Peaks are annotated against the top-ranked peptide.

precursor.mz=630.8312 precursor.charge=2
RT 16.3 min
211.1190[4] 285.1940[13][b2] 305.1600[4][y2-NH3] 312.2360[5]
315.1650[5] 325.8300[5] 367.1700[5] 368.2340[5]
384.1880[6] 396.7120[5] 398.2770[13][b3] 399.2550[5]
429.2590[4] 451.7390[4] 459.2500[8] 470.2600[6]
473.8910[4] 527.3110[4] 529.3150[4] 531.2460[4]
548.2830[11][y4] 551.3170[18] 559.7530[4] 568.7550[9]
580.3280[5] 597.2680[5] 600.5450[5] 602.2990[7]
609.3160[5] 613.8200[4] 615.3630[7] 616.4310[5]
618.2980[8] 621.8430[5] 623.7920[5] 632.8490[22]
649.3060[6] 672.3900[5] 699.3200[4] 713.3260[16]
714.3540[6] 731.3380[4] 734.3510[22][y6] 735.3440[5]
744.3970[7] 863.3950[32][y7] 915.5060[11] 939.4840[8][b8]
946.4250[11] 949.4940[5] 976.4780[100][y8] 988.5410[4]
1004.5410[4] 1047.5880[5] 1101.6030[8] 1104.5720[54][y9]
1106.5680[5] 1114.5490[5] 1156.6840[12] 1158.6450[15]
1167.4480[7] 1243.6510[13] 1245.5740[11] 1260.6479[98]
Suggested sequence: (+57.02)-VKIEGEPEFR
Confidence in the match: tentative, 60%
Close rivals: VK(+57.02)IEGEPEFR (speculative, 20%)
These differ only in where the modification sits.
Neutral mass: 1259.648 Da

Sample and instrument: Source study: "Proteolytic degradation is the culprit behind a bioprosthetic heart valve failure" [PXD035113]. Species of origin: Homo sapiens. The protease here was trypsin. MS instrument: maXis.